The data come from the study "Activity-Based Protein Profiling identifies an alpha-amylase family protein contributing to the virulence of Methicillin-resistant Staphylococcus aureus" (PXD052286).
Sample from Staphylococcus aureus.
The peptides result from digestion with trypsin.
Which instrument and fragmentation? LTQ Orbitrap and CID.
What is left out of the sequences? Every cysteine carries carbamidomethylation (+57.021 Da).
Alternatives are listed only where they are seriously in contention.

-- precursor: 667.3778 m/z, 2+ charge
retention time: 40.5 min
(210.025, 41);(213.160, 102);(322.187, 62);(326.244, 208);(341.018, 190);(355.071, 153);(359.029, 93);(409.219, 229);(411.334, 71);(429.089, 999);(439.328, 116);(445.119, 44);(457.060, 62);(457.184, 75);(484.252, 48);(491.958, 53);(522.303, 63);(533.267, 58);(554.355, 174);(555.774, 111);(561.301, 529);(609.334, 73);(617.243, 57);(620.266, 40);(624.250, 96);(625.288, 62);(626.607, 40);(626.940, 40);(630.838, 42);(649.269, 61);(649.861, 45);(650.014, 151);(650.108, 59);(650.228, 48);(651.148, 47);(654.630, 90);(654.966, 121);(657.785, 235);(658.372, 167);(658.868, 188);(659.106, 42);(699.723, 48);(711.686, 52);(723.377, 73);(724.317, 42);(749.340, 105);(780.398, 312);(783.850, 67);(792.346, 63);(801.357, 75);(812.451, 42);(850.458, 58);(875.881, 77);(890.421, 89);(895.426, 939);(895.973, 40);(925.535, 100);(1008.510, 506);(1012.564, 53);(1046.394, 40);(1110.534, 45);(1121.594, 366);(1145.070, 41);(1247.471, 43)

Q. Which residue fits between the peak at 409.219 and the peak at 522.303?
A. With a residue mass of 113.084, leucine or isoleucine (L/I) matches the gap of 113.084.

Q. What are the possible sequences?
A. LVLIDGNSLSFR
Match probability: 0.99

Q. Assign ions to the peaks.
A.
| m/z | ion |
|---|---|
| 213.16 | b2 |
| 322.19 | y2 |
| 326.24 | b3 |
| 409.22 | y3 |
| 411.33 | a4 |
| 439.33 | b4 |
| 522.30 | y4 |
| 554.36 | b5 |
| 561.30 | y10^2+ |
| 609.33 | y5 |
| 658.37 | p-18^2+ |
| 658.87 | p-17^2+ |
| 723.38 | y6 |
| 780.40 | y7 |
| 812.45 | b8 |
| 895.43 | y8 |
| 925.54 | b9 |
| 1008.51 | y9 |
| 1012.56 | b10 |
| 1121.59 | y10 |

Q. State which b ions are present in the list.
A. b2, b3, b4, b5, b8, b9 and b10.

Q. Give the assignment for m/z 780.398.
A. m/z 780.398 = y7; the last 7 residues (GNSLSFR), charge 1+.

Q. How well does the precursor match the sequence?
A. The error is +0.7 ppm relative to the theoretical m/z of 667.3774.

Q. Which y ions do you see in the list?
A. y2, y3, y4, y5, y6, y7, y8, y9 and y10.